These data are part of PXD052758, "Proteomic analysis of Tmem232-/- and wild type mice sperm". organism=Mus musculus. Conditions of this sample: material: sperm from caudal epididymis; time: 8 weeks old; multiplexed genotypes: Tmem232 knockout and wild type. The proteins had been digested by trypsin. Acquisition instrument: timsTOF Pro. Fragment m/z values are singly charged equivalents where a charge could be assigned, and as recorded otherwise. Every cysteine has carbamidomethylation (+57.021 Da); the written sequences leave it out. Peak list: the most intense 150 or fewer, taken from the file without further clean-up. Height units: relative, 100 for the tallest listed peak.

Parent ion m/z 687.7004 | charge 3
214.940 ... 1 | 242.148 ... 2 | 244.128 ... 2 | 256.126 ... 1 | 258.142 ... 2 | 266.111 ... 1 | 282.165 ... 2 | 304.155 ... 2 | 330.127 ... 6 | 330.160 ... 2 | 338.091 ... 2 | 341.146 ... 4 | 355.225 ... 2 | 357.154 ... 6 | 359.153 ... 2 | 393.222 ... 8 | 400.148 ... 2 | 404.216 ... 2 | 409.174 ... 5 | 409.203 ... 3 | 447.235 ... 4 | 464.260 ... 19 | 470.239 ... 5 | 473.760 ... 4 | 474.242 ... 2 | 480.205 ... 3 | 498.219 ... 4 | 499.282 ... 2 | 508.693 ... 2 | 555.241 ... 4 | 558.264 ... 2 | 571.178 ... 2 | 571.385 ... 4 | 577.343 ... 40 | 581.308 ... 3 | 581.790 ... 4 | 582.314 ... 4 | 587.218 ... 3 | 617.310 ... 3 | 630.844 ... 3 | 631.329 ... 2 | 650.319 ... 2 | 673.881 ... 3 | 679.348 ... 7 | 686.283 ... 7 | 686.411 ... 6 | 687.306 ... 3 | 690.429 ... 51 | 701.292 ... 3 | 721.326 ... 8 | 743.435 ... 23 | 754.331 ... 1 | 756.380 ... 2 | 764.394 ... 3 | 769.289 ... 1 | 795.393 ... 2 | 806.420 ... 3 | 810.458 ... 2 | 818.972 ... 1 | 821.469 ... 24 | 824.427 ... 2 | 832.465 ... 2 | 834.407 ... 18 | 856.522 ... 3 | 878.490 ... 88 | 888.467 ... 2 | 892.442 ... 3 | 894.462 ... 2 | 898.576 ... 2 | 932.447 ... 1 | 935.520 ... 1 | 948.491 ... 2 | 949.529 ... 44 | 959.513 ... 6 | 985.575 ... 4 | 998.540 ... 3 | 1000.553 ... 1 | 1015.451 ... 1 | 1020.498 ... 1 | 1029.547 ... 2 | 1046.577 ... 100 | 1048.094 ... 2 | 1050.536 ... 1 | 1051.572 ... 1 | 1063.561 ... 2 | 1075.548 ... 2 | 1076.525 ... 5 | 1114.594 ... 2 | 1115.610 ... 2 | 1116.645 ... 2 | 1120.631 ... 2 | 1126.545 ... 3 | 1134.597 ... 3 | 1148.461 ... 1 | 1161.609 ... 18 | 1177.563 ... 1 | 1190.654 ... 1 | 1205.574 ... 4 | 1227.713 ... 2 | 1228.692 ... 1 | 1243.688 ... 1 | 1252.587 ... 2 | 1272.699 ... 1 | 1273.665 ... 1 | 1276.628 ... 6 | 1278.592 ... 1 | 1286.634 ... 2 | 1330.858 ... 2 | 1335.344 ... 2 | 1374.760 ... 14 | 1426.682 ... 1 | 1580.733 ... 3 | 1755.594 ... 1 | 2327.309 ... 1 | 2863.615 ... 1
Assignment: RQESGYLIEEIGDVLLAR 0.90
Elemental formula: C90H149N25O30 | Monoisotopic mass: 2060.0902 Da | Matched intensity: 13% | Bonds covered: 9 of 17 | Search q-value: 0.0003 | Observed mass: 2060.079 Da | Stretches of unproven order: R1-G5, G12-D13, L15-R18
Fragment annotation: b7-NH3++ 409.203; b8++ 474.242; b5 558.264; y5 571.385; b12-H2O++ 679.348; b6 721.326; y7 743.435; b14++ 795.393; b7 834.407; y8 856.522; y9 985.575; b9 1076.525; y10 1114.594; b10 1205.574; y11 1227.713